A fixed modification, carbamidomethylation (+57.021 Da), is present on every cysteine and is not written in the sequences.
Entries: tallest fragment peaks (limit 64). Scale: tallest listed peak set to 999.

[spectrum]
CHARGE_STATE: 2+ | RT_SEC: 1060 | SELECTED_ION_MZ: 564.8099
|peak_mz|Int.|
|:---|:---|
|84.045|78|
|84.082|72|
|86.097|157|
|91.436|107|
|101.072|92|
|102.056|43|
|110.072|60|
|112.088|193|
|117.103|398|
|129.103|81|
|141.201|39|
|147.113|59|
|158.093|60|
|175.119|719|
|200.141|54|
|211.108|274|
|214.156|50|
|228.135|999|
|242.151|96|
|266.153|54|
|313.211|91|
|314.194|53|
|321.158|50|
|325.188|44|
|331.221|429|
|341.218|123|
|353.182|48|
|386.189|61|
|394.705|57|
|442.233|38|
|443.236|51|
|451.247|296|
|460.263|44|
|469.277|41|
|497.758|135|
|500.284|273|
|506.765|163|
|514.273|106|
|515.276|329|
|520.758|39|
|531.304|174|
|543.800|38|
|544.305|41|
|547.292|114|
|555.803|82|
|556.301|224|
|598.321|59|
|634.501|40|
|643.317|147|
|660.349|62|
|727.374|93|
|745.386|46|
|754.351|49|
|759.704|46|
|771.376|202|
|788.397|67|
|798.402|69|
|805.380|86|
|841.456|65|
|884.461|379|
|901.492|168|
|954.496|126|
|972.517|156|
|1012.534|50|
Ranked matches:
* VQLQEAERR: secure
Modifications: none; Molecular formula: C46H81N17O16; Precursor mass error: +0.5 ppm; Matched intensity: 74%; Backbone bonds with an ion: 8 of 8; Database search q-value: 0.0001; Species: Mus musculus; Neutral mass: 1127.605 Da; Order taken from the database: none
Matched peaks:
- 84.045: immonium E-H2O
- 86.097: immonium L/I
- 101.072: immonium Q
- 102.056: immonium E
- 112.088: immonium R-NH3
- 158.093: y(1)-NH3+
- 175.119: y(1)+
- 200.141: a(2)+
- 211.108: b(2)-NH3+
- 214.156: int(QL-CO)
- 228.135: b(2)+
- 242.151: int(QL)
- 266.153: y(4)++
- 313.211: y(2)-H2O+
- 314.194: y(2)-NH3+
- 331.221: y(2)+
- 341.218: b(3)+
- 386.189: y(6)-NH3++
- 394.705: y(6)++
- 442.233: int(LQEA)
- 443.236: y(3)-NH3+
- 451.247: y(7)++
- 460.263: y(3)+
- 469.277: b(4)+
- 506.765: y(8)-NH3++
- 514.273: y(4)-NH3+
- 515.276: y(8)++
- 531.304: y(4)+
- 555.803: precursor-H2O++
- 556.301: precursor-NH3++
- 598.321: b(5)+
- 643.317: y(5)-NH3+
- 660.349: y(5)+
- 771.376: y(6)-NH3+
- 788.397: y(6)+
- 798.402: b(7)+
- 884.461: y(7)-NH3+
- 901.492: y(7)+
- 954.496: b(8)+

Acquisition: The sample derives from Mus musculus. Sample details: strain: B16F10; material: cells; genotype: stable expression of TurboID-MFN2; extract: streptavidin pull-down of biotinylated proteins. The protein sample was treated with trypsin for digestion. Mass spectrometer Q Exactive, fragmentation HCD.